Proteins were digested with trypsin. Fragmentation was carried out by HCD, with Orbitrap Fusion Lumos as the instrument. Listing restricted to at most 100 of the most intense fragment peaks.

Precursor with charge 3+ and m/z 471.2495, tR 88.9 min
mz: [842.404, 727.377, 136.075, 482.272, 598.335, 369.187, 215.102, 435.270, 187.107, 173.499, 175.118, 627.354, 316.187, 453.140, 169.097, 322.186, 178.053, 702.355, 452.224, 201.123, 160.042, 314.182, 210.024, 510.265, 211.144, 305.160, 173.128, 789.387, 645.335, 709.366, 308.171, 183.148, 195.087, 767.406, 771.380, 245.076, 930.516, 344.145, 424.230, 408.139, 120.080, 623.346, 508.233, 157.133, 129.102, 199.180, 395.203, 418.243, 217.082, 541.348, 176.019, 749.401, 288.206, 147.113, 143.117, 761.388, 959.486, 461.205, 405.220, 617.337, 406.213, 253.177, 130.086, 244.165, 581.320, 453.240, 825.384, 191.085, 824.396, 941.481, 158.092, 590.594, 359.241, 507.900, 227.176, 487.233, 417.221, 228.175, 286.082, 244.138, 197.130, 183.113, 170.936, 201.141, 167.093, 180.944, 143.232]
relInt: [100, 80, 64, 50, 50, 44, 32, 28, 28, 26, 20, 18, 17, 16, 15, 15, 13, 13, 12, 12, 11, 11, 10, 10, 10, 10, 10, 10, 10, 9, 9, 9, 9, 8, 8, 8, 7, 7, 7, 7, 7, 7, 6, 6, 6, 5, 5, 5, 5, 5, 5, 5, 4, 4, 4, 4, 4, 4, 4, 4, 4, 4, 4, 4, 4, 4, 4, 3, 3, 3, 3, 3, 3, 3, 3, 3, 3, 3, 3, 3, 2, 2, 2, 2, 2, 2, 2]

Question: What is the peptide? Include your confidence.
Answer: RPDLYGSLGHPLS [near certain]

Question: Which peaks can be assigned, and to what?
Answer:
m/z 136.075: imm Y
m/z 201.123: y2-H2O
m/z 308.171: int LGH
m/z 316.187: y3
m/z 369.187: b3
m/z 395.203: int SLGH
m/z 453.240: y4
m/z 482.272: b4
m/z 510.265: y5
m/z 617.337: a5
m/z 623.346: y6
m/z 645.335: b5
m/z 702.355: b6
m/z 749.401: y8-H2O
m/z 761.388: a7
m/z 767.406: y8
m/z 771.380: b7-H2O
m/z 789.387: b7
m/z 941.481: b9-H2O
m/z 959.486: b9
Apparently also in the isolation window: VDEYLFR, 2+, precursor 471.24. Ions: y1 175.118, b2 215.102, y2 322.186, b3 344.145, y3 435.270, y4 598.335, y5 727.377, y6 842.404